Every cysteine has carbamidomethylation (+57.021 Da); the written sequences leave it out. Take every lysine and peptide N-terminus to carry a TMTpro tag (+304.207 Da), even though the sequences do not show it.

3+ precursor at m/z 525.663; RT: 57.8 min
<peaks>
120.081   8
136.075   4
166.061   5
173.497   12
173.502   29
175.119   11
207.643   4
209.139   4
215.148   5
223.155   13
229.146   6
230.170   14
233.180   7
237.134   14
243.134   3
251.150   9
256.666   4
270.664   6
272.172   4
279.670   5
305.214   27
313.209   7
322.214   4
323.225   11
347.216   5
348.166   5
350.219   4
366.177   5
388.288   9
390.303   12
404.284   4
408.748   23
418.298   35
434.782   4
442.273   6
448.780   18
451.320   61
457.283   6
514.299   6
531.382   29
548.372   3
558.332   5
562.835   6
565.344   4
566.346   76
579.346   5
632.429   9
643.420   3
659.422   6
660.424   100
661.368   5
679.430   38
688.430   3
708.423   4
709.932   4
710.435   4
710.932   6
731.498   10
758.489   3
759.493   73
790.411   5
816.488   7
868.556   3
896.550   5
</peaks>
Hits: {"ILEVHIDK": 0.99}
Calculated mass: 1573.9689 Da
Matched intensity: 71%
Protein: DnaJ homolog subfamily A member 1 (Dnaja1, P63036)
Location: 207-214
Species: Rattus norvegicus
Observed mass: 1573.967 Da
Peaks accounted for:
660.424	b3
566.346	y2
759.493	b4
451.320	y1
679.430	y3
418.298	b1
531.382	b2
305.214	cleaved tag
408.748	y4++
448.780	b5++
237.134	internal VH
223.155	internal HI-CO
390.303	a1
731.498	a4
251.150	internal HI
632.429	a3
816.488	y4
562.835	b7++
579.346	y7++
366.177	internal EVH
896.550	b5
348.166	internal EVH-H2O
350.219	internal VHI
209.139	internal VH-CO
868.556	a5
243.134	internal LE

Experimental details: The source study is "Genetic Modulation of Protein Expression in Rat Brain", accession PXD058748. The sample was prepared from Rattus norvegicus. Sample conditions: material: whole brain. Protease used: trypsin. The spectra come from Orbitrap Fusion, and fragmentation was by HCD.